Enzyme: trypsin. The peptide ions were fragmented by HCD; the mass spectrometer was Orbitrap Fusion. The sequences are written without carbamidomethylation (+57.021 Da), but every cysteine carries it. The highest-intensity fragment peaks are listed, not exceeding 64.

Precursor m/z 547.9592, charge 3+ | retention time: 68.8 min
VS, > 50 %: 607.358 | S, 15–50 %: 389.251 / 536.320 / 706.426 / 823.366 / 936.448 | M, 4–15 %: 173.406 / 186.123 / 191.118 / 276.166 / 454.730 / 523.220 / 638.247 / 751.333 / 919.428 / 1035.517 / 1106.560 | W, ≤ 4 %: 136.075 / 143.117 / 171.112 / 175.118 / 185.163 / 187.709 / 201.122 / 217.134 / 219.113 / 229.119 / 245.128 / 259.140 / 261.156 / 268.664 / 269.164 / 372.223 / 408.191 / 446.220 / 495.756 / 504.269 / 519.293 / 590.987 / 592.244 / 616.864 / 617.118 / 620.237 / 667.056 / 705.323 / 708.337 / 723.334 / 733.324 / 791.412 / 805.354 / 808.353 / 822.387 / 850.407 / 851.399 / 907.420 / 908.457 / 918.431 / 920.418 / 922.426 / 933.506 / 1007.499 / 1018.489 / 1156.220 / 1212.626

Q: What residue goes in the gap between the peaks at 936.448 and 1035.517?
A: The match is valine (V): gap 99.069, residue mass 99.068.

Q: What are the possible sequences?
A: GKPFYDDLVAFLTR
Estimated confidence: 99%

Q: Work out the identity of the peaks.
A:
136.075 immonium Y
143.117 internal VA-CO
171.112 internal VA
175.118 y1
186.123 b2
191.118 internal AF-CO
201.122 internal DL-CO
217.134 internal PF-CO
219.113 internal AF
229.119 internal DL
245.128 internal PF
259.140 y2-NH3
268.664 y4(2+)
276.166 y2
372.223 y3-NH3
389.251 y3
408.191 internal PFY
519.293 y4-NH3
523.220 internal PFYD
536.320 y4
607.358 y5
638.247 internal PFYDD
706.426 y6
708.337 b6
751.333 internal PFYDDL
805.354 b7-H2O
823.366 b7
908.457 a8
918.431 b8-H2O
919.428 b8-NH3
936.448 b8
1018.489 b9-NH3
1035.517 b9
1106.560 b10
1212.626 y10

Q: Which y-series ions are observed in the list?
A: y1, y2, y3, y4, y5, y6 and y10.

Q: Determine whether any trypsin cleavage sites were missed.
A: No, none.

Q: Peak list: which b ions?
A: b2, b6, b7, b8, b9 and b10.

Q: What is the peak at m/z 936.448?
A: m/z 936.448: b8, the first 8 residues (GKPFYDDL), charge 1+.